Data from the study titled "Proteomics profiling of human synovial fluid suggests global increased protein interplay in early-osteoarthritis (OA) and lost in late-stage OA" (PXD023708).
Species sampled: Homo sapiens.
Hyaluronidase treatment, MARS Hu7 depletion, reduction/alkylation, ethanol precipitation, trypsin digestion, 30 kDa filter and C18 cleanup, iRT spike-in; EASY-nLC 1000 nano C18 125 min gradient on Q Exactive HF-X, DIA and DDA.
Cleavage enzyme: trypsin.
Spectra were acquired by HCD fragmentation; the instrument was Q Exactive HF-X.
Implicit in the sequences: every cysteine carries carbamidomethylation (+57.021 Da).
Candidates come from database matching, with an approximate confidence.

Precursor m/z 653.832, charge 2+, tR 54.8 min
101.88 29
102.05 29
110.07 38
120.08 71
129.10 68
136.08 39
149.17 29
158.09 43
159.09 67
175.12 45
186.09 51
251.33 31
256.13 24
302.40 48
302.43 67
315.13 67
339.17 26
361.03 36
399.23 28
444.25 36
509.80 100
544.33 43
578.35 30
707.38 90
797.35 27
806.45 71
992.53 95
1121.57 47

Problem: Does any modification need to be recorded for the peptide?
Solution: The answer is no.

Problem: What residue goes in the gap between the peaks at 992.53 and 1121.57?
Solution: Delta = 129.04; match: glutamate (E) (residue mass 129.04).

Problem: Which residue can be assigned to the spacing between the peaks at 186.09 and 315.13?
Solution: Between the peaks lies a gap of 129.04, matching glutamate (E), for which the residue mass is 129.04.

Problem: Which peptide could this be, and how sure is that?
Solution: NAEWVYQGAIR
Probability: 99%
Runners-up: none found

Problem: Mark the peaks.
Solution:
* 175.12 = y1+
* 544.33 = y5+
* 707.38 = y6+
* 806.45 = y7+
* 992.53 = y8+
* 1121.57 = y9+
* 186.09 = b2+
* 315.13 = b3+
* 399.23 = y4-NH3+
* 158.09 = a2+
* 102.05 = immonium E
* 136.08 = immonium Y
* 159.09 = immonium W

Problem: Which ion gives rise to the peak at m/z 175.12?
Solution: The peak at m/z 175.12 is the ion y1+, which here means the last residue (R), charge 1+.

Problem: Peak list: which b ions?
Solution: b2 and b3.